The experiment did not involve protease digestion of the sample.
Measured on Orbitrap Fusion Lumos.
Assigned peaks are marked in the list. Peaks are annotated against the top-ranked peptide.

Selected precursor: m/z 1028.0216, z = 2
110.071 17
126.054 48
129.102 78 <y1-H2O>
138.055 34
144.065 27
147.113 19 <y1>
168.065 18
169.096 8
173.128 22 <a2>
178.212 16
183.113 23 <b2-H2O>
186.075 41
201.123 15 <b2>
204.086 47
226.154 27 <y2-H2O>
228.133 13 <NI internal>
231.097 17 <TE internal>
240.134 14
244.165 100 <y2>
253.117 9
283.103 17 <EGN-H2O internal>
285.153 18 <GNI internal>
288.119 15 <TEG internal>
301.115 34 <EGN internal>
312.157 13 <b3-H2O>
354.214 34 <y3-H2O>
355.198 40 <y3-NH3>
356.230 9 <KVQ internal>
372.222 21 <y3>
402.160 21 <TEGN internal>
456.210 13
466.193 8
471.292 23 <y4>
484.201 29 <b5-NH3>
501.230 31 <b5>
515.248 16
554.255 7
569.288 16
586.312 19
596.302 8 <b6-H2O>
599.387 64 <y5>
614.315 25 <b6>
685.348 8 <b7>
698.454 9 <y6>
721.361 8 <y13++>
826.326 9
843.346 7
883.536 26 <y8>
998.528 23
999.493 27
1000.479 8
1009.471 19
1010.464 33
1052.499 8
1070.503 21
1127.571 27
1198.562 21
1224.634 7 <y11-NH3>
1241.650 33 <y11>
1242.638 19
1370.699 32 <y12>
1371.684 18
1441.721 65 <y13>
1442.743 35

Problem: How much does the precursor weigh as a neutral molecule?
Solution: First m/z − 1.00728, then × 2: 2054.029 Da.

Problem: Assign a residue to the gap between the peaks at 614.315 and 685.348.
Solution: The peaks are 71.033 apart, matching alanine (A) with residue mass 71.037.

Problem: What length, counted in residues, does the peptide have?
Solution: Peptide length = 19 residues.

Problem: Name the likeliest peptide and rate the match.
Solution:
* VTEGNIAENEDNAVKVQPK: 99%

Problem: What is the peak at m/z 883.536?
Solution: The peak at m/z 883.536 is y8: the last 8 residues (NAVKVQPK), charge 1+.